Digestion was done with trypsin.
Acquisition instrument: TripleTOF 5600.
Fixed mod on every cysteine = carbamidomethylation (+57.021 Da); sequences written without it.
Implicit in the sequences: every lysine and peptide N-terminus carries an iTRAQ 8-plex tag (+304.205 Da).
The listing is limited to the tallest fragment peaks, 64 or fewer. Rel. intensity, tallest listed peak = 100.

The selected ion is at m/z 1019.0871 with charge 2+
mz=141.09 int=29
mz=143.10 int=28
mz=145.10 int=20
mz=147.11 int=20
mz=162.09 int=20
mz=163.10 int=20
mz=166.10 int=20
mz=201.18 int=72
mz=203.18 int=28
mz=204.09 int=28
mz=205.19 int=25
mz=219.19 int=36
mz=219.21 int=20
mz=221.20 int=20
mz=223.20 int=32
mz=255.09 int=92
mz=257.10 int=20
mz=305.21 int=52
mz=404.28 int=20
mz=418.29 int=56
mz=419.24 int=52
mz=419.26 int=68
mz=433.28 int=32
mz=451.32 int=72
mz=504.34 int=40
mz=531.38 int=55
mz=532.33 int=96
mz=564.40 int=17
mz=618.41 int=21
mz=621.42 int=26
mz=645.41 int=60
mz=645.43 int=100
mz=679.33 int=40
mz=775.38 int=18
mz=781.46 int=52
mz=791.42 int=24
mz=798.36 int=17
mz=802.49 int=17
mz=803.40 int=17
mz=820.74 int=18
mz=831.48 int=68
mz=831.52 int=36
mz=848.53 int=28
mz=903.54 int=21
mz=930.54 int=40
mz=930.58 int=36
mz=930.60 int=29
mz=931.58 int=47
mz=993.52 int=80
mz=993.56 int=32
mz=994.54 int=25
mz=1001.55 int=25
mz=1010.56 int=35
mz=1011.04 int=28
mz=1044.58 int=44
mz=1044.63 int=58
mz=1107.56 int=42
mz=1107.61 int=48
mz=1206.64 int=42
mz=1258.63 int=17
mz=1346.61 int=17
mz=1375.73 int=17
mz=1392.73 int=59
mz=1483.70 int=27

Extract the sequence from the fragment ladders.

Precursor m/z 1019.0871 at 2+ works out to 2036.160 Da neutral mass.

y ions in order from the C-terminus, measured from water plus a proton (19.018):
y1 451.32: +432.30 = K(+304.21)
y2 564.40: +113.08 = L/I
y3 621.42: +57.02 = G
y4 781.46: +160.04 = C(+57.02)
y(n) 1206.64: +425.18 = a gap that this step does not resolve
y(n) 1392.73: +186.09 = W
From the end of the y ladder to the whole peptide (MH+): 644.44 = a gap that this step does not resolve

b series from the N-terminal end, starting value H+ (1.007):
b1 419.26: +418.25 = N with the terminal +304.21
b2 532.33: +113.07 = L/I
b3 645.43: +113.10 = L/I
b4 831.52: +186.09 = W
b5 930.58: +99.06 = V
b6 1044.63: +114.05 = N

b 1044.63 plus y 781.46 differs from the neutral mass plus two protons by 212.08 = a mass that would fit D + P

Reading, N- to C-terminus: NLLWVN<212.08>CGLK (unresolved stretches are given as masses). Mass does not tell L from I, so L stands for either.

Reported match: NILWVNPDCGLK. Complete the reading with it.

Gap 212.08 -> PD (212.080)
Whole peptide: calculated 2036.134 Da, measured 2036.160.

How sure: confident, 99%
Peaks accounted for: tag ion (305.21), b1 (419.26), y1 (451.32), a2 (504.34), b2 (532.33), y2 (564.40), y3 (621.42), b3 (645.43), y4 (781.46), b4 (831.52), b5 (930.58), y6 (993.52), precursor-NH3 2+ (1010.56), b6 (1044.63), y7 (1107.56), y8 (1206.64), y9 (1392.73)